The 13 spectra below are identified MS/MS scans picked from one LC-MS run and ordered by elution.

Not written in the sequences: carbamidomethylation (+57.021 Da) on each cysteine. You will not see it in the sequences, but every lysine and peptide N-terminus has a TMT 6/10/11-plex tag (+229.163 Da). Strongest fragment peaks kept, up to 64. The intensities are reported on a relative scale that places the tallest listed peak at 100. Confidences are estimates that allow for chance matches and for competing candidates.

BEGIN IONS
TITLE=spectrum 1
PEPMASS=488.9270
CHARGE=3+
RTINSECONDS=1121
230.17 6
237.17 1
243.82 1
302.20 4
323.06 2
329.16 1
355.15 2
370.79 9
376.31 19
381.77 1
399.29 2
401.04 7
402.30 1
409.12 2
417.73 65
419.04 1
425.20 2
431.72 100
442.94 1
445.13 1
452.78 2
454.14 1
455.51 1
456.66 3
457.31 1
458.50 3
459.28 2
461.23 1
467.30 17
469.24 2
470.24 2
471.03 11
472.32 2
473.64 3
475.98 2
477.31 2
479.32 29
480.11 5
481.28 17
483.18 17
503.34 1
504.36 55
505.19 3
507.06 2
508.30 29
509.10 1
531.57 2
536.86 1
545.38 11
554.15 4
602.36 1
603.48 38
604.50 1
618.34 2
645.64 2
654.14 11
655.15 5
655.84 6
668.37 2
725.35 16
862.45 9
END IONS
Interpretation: YDCGHVQK, probability 99%
Chemical formula: C58[13C]8H103N15[15N]2O18S | Precursor neutral mass: 1463.759 Da | Stretches of unproven order: Y1-D2, C3-G4
Fragment matches: 431.72 (b5++), 504.36 (y2), 603.48 (y3), 508.30 (b2), 479.32 (y6++), 376.31 (y1), 483.18 (prec-H2O+++), 481.28 (b6++), 725.35 (b4), 545.38 (b7++), 862.45 (b5), 370.79 (y4++), 302.20 (y3++), 505.19 (y2 M+1), 604.50 (y3 M+1)

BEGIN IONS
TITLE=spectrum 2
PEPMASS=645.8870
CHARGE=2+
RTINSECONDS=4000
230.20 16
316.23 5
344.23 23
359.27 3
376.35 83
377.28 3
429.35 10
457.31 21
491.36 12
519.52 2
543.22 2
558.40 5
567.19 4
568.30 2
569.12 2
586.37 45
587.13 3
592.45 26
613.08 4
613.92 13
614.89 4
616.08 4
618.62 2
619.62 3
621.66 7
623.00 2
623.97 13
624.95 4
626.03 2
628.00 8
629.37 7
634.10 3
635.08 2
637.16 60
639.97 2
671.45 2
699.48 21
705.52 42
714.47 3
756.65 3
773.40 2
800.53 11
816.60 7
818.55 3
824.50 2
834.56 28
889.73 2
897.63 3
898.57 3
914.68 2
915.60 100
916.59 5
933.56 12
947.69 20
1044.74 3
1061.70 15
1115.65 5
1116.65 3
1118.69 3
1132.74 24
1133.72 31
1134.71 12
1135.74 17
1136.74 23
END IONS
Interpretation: NLELTDK, probability 99%
Chemical formula: C51[13C]8H101N11[15N]2O18 | Precursor neutral mass: 1289.759 Da | Stretches of unproven order: none
Fragment matches: 915.60 (b6), 376.35 (y1), 637.16 (prec-H2O++), 586.37 (b3), 705.52 (y4), 834.56 (y5), 592.45 (y3), 344.23 (b1), 699.48 (b4), 457.31 (b2), 947.69 (y6), 491.36 (y2), 800.53 (b5), 429.35 (a2), 816.60 (y5-H2O), 916.59 (b6 M+1), 316.23 (a1), 558.40 (a3), 897.63 (b6-H2O), 359.27 (y1-NH3), 377.28 (y1 M+1), 671.45 (a4)

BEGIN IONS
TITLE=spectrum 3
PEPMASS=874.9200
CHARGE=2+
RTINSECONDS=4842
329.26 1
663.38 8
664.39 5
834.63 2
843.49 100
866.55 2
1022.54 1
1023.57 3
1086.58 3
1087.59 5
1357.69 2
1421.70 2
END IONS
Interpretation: VYFGM[Oxidation]QDGSVNMR, probability 90%
Chemical formula: C72[13C]4H118N19[15N]O23S2 | Precursor neutral mass: 1747.825 Da | Stretches of unproven order: Y2-M5, Q6-D7, G8-R13
Fragment matches: 843.49 (b5), 663.38 (y6), 664.39 (y6 M+1), 1086.58 (b7), 329.26 (b1)

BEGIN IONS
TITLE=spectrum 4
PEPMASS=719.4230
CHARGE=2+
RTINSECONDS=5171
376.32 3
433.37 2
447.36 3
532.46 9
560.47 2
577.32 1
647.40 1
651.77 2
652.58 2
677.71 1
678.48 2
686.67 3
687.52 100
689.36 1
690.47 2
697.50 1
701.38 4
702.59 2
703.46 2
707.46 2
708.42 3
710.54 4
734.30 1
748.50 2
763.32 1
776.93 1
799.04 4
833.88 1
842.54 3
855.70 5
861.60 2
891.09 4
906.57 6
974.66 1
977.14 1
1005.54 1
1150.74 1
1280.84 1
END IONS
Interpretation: SM[Oxidation]ILTDVGK, probability 90%
Chemical formula: C57[13C]8H114N12[15N]2O19S | Precursor neutral mass: 1436.831 Da | Stretches of unproven order: S1-L4, T5-D6
Fragment matches: 532.46 (y3), 906.57 (b6), 710.54 (prec-H2O++), 376.32 (y1), 447.36 (b2-NH3), 748.50 (y5), 433.37 (y2), 690.47 (b4)

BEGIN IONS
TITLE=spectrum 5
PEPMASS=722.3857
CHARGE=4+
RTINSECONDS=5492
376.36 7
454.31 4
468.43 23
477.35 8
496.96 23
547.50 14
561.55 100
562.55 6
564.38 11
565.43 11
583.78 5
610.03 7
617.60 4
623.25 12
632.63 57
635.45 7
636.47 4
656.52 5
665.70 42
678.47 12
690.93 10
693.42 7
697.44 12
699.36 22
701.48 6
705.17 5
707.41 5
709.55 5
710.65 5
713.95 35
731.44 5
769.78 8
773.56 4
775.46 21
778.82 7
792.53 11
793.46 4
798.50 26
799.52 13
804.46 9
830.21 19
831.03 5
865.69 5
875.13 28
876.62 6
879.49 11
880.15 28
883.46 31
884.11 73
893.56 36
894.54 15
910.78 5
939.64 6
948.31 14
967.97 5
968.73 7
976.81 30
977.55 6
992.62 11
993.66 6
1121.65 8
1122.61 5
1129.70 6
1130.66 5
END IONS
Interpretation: ELYYHGEPLNVNVHVTNNSTK, probability 99%
Chemical formula: C123[13C]8H202N32[15N]2O39 | Precursor neutral mass: 2885.514 Da | Stretches of unproven order: E1-Y3, G6-E7, L9-N12, H14-V15
Fragment matches: 561.55 (b7++), 632.63 (y15+++ or b14+++), 665.70 (b15+++), 893.56 (y6), 883.46 (y14++), 976.81 (y16++), 798.50 (b4), 496.96 (b6++ or y7++), 468.43 (b5++), 699.36 (b16+++), 775.46 (y5-NH3 or b18+++), 830.21 (b12++), 894.54 (y6 M+1), 948.31 (y15++ or b14++), 799.52 (b4 M+1), 678.47 (y4), 697.44 (y17+++), 565.43 (y8++), 792.53 (y5), 879.49 (b13++), 564.38 (y3), 992.62 (y7 or b6), 804.46 (b19+++), 477.35 (y2), 1121.65 (b7), 635.45 (b3), 376.36 (y1), 610.03 (b8++), 1129.70 (y8), 876.62 (y6-NH3), 1130.66 (y8 M+1), 1122.61 (b7 M+1), 454.31 (b2-H2O), 793.46 (y5 M+1)

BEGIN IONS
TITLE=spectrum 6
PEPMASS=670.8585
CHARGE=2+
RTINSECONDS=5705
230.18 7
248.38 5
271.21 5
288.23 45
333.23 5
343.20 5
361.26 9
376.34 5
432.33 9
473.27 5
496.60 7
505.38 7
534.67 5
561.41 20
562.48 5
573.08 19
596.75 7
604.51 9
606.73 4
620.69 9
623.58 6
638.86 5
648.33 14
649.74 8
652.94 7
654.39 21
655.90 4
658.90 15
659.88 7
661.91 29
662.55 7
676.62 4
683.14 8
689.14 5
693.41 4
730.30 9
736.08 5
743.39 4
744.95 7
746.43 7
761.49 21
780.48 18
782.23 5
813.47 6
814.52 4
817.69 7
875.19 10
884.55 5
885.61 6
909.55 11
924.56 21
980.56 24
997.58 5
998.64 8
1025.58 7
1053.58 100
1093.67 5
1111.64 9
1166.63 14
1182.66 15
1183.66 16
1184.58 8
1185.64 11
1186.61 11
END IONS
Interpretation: MAESLYEIR, probability 99%
Chemical formula: C56[13C]4H98N13[15N]O18S | Precursor neutral mass: 1339.702 Da | Stretches of unproven order: none
Fragment matches: 1053.58 (b7), 288.23 (y2), 661.91 (prec-H2O++), 980.56 (y8), 761.49 (b5), 924.56 (b6), 561.41 (b3), 780.48 (y6), 648.33 (b4), 1166.63 (b8), 909.55 (y7), 432.33 (b2), 361.26 (b1), 1025.58 (a7), 271.21 (y2-NH3), 333.23 (a1), 743.39 (b5-H2O), 693.41 (y5)

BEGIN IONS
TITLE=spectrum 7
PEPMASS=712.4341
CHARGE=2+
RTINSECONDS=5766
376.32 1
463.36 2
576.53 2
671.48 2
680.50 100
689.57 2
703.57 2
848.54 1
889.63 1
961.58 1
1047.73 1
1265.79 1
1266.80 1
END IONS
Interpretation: M[Oxidation]SASILLSK, probability 90%
Chemical formula: C57[13C]8H116N12[15N]2O18S | Precursor neutral mass: 1422.854 Da | Stretches of unproven order: S2-I5
Fragment matches: 703.57 (prec-H2O++), 689.57 (y4), 463.36 (y2), 576.53 (y3), 671.48 (y4-H2O), 1047.73 (y8), 961.58 (b7), 376.32 (y1), 848.54 (b6)

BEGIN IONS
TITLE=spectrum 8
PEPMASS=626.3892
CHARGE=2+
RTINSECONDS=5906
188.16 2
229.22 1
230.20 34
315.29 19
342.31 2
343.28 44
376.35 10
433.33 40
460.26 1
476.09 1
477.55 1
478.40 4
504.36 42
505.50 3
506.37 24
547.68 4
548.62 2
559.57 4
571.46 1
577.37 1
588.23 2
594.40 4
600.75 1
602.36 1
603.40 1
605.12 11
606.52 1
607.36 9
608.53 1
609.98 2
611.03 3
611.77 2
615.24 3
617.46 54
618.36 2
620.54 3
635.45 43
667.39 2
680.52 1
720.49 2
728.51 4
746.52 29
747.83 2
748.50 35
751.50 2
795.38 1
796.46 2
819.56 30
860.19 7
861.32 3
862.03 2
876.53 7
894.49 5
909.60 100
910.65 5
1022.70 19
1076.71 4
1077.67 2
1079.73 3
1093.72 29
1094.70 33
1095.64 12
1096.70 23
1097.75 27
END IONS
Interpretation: IYELAGK, probability 99%
Chemical formula: C53[13C]8H100N10[15N]2O15 | Precursor neutral mass: 1250.764 Da | Stretches of unproven order: none
Fragment matches: 909.60 (y6), 343.28 (b1), 635.45 (b3), 504.36 (y3), 433.33 (y2), 748.50 (b4), 819.56 (b5), 746.52 (y5), 506.37 (b2), 315.29 (a1), 376.35 (y1), 607.36 (a3), 876.53 (b6), 910.65 (y6 M+1), 728.51 (y5-H2O), 478.40 (a2), 505.50 (y3 M+1), 720.49 (a4)

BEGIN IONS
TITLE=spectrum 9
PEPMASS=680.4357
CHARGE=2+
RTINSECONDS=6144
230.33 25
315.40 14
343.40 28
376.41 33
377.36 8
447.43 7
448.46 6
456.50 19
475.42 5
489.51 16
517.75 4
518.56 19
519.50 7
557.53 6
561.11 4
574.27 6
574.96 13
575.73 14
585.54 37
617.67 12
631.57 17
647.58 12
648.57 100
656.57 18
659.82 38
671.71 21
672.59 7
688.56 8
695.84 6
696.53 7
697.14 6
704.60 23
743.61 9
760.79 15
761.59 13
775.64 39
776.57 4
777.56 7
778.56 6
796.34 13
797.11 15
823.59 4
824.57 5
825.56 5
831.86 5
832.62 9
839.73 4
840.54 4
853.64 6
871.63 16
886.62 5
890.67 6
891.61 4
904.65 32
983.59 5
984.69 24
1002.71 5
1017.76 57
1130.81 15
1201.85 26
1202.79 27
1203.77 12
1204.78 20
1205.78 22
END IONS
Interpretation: ILEASQLK, probability 99%
Chemical formula: C56[13C]8H112N12[15N]2O17 | Precursor neutral mass: 1358.857 Da | Stretches of unproven order: none
Fragment matches: 1017.76 (y7), 775.64 (y5), 585.54 (b3), 376.41 (y1), 904.65 (y6), 343.40 (b1), 984.69 (b7), 704.60 (y4), 671.71 (prec-H2O++), 456.50 (b2), 656.57 (b4), 489.51 (y2), 871.63 (b6), 315.40 (a1), 617.67 (y3), 743.61 (b5), 377.36 (y1 M+1), 853.64 (b6-H2O), 557.53 (a3), 886.62 (y6-H2O), 776.57 (y5 M+1)

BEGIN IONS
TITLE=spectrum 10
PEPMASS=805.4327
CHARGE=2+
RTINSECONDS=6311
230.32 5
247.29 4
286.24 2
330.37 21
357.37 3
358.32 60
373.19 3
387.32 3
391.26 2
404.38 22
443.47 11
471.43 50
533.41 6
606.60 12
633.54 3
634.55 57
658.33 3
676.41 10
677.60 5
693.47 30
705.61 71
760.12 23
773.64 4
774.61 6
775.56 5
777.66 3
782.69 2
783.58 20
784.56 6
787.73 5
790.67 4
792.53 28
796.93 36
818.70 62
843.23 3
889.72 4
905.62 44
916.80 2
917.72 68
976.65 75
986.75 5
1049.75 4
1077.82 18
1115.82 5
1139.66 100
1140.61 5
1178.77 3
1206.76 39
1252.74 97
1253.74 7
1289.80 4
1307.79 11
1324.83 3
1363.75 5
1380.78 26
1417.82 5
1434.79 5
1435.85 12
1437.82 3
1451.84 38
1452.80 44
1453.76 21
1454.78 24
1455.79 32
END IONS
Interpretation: QLYALVCETQR, probability 99%
Chemical formula: C67[13C]4H117N18[15N]O21S | Precursor neutral mass: 1608.851 Da | Stretches of unproven order: none
Fragment matches: 1139.66 (y9), 1252.74 (y10), 976.65 (y8), 705.61 (b4), 917.72 (b6), 818.70 (b5), 358.32 (b1), 634.55 (b3), 471.43 (b2), 905.62 (y7), 1206.76 (b8), 796.93 (prec-H2O++), 693.47 (y5), 792.53 (y6), 404.38 (y3), 330.37 (a1), 1077.82 (b7), 1435.85 (b10), 606.60 (a3), 1307.79 (b9), 443.47 (a2), 676.41 (y5-NH3), 1253.74 (y10 M+1), 774.61 (y6-H2O), 533.41 (y4), 1417.82 (b10-H2O), 1140.61 (y9 M+1), 790.67 (a5), 1049.75 (a7), 889.72 (a6), 1289.80 (b9-H2O), 1178.77 (a8), 387.32 (y3-NH3), 286.24 (y2-NH3)

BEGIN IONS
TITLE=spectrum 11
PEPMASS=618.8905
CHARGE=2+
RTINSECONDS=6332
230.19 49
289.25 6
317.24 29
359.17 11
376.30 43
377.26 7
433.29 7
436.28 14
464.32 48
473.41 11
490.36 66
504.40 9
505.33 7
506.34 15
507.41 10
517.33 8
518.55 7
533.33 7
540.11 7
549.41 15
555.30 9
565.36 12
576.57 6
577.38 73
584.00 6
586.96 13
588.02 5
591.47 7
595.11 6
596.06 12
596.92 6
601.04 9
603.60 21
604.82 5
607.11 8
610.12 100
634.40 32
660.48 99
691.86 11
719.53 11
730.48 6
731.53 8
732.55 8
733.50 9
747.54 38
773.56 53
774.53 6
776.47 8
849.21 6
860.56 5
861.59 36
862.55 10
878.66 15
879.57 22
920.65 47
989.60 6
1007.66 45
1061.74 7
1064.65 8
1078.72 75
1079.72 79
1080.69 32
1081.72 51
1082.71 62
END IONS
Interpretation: SFLGINK, probability 99%
Chemical formula: C52[13C]8H99N11[15N]2O14 | Precursor neutral mass: 1235.766 Da | Stretches of unproven order: none
Fragment matches: 610.12 (prec-H2O++), 660.48 (y4), 577.38 (b3), 490.36 (y2), 773.56 (y5), 464.32 (b2), 920.65 (y6), 376.30 (y1), 747.54 (b5), 861.59 (b6), 634.40 (b4), 317.24 (b1), 603.60 (y3), 549.41 (a3), 436.28 (a2), 719.53 (a5), 473.41 (y2-NH3), 862.55 (b6 M+1), 377.26 (y1 M+1), 289.25 (a1), 730.48 (b5-NH3), 774.53 (y5 M+1)

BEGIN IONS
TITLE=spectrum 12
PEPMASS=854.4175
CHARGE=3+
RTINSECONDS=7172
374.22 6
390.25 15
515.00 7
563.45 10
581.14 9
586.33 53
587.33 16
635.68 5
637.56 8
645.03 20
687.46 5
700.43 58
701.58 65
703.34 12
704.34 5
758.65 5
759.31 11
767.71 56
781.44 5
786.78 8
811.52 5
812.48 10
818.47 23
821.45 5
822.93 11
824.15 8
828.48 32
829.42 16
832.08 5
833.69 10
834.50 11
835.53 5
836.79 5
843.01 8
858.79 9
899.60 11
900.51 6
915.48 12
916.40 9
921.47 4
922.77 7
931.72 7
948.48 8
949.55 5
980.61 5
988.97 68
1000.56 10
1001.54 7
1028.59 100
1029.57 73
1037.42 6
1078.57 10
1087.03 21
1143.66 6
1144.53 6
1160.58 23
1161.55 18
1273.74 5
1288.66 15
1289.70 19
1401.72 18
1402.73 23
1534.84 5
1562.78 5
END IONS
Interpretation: TPCDPDLPYICTAQNPVSQR, probability 99%
Chemical formula: C106[13C]4H174N29[15N]O36S2 | Precursor neutral mass: 2560.231 Da | Stretches of unproven order: T1-D4, P5-D6, P16-V17, S18-R20
Fragment matches: 1028.59 (b7), 1029.57 (b7 M+1), 701.58 (b10++), 700.43 (y6), 767.71 (y13++), 586.33 (y5), 828.48 (y7), 1160.58 (y10), 645.03 (b9++), 1401.72 (b10), 1161.55 (y10 M+1), 829.42 (y7 M+1), 587.33 (y5 M+1), 390.25 (y3), 1288.66 (b9), 703.34 (b4), 915.48 (b6), 899.60 (y8), 822.93 (b12-H2O++), 1000.56 (y9), 563.45 (b8++), 916.40 (b6 M+1), 581.14 (y10++), 637.56 (y11++), 931.72 (b14++), 1001.54 (y9 M+1), 900.51 (y8 M+1), 832.08 (b12++), 1273.74 (y11), 704.34 (b4 M+1), 781.44 (b11++), 811.52 (y7-NH3)

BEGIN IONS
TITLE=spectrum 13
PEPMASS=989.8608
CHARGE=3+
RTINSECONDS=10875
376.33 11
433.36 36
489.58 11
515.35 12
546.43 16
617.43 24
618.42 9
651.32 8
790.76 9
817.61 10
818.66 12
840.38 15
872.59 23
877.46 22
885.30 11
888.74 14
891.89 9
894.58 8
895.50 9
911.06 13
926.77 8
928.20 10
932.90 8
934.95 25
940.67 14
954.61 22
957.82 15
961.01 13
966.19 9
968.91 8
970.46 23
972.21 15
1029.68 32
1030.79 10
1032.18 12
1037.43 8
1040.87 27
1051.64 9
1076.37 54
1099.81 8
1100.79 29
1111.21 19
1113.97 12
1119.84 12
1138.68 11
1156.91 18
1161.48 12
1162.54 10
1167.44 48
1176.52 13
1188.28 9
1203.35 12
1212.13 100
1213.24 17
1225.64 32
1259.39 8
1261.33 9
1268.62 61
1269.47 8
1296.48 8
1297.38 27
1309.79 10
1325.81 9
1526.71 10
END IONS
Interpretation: FQALSM[Oxidation]QSSPNGQFVAPSDIQLK, probability 90%
Chemical formula: C126[13C]8H213N31[15N]2O40S | Precursor neutral mass: 2966.561 Da | Stretches of unproven order: Q2-Q7, P10-F14, P17-D19
Fragment matches: 1167.44 (b20-H2O++), 1225.64 (b9), 1029.68 (y7), 1100.79 (y8), 934.95 (b15++), 617.43 (y3), 970.46 (b16++), 1176.52 (b20++), 961.01 (b16-H2O++), 1119.84 (b19++), 515.35 (y7++), 376.33 (y1), 885.30 (b14++), 1138.68 (b8), 489.58 (y2), 1030.79 (y7 M+1), 1051.64 (b7), 618.42 (y3 M+1), 895.50 (a6), 1296.48 (y22++)

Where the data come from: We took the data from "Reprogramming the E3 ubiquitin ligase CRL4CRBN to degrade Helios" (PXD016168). Derived from Homo sapiens. Sample details: run type: fraction series; strain: Jurkat; material: cells; health: T-cell acute lymphoblastic leukemia cell line; time: 4 hours; tmt channels: vehicle (DMSO) x3, ALV1 1 µM, ALV2 1 µM; fraction: 14. Enzyme: trypsin. Instrument and fragmentation method: Orbitrap Fusion Lumos, CID. Fragment masses are of low resolution, good to about 0.5 m/z.